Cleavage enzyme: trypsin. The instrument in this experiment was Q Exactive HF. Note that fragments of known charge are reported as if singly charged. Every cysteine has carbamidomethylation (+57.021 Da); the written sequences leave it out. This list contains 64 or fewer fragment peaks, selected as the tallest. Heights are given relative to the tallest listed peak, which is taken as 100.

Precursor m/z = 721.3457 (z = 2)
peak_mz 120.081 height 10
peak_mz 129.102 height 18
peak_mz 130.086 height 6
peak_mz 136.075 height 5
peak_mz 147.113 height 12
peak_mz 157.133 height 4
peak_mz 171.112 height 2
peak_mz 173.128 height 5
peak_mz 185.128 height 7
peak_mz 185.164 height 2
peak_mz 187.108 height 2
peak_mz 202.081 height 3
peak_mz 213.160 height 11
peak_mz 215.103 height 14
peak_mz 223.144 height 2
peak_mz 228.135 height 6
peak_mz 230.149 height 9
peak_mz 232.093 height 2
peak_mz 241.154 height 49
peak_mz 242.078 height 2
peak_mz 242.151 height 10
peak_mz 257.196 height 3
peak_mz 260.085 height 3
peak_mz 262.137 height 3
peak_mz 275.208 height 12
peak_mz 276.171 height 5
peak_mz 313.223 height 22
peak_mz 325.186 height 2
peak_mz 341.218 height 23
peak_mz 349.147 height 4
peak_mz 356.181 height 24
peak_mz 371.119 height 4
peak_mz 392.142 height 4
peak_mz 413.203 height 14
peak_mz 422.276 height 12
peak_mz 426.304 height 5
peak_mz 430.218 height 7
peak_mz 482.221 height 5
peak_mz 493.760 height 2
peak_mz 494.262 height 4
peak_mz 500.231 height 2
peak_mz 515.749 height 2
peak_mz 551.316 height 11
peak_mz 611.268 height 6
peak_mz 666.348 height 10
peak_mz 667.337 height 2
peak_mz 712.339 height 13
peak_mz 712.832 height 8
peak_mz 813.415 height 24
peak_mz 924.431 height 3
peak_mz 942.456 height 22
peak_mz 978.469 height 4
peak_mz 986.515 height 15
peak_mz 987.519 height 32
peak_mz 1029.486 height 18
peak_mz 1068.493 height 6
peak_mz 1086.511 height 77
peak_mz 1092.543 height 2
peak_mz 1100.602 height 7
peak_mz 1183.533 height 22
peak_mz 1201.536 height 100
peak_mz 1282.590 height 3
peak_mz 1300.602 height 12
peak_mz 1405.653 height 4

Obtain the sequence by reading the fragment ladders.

The precursor at m/z 721.3457 with charge 2+ has a neutral mass of 1440.677 Da.

y-ion series, C-terminus onward, starting at 19.018 (water plus a proton):
y1 147.113: +128.095 = K
y2 275.208: +128.095 = K
y3 422.276: +147.068 = F
y4 551.316: +129.040 = E
y5 666.348: +115.032 = D
y6 813.415: +147.067 = F
y7 942.456: +129.041 = E
y8 1029.486: +87.030 = S
y9 1086.511: +57.025 = G
y10 1201.536: +115.025 = D
y11 1300.602: +99.066 = V
Beyond the last y ion, up to the whole peptide (MH+): 141.08 = L/I with the terminal +27.99

In the b series, reading runs from the N-terminus and begins at a proton (1.007):
b 241.154: +240.147 = a stretch of undetermined residues
b 356.181: +115.027 = D
b 413.203: +57.022 = G
b 500.231: +87.028 = S

The assignment is [+27.9949]-IVDGSEFDEFKK, and calculation gives its mass as 1440.677 Da. Telling L from I takes more than these masses.

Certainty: fairly confident, 85%
Peak labels:
147.113 → y1
275.208 → y2
422.276 → y3
551.316 → y4
666.348 → y5
813.415 → y6
942.456 → y7
1029.486 → y8
1086.511 → y9
1201.536 → y10
1300.602 → y11
241.154 → b2
356.181 → b3
413.203 → b4
500.231 → b5
129.102 → y1-H2O
130.086 → y1-NH3
257.196 → y2-H2O
1068.493 → y9-H2O
1183.533 → y10-H2O
1282.590 → y11-H2O
223.144 → b2-H2O
482.221 → b5-H2O
611.268 → b6-H2O
213.160 → a2
712.339 → precursor-H2O^2+
712.832 → precursor-NH3^2+
187.108 → int. VD-CO
215.103 → int. VD
276.171 → int. FK
392.142 → int. EFD
120.081 → imm. F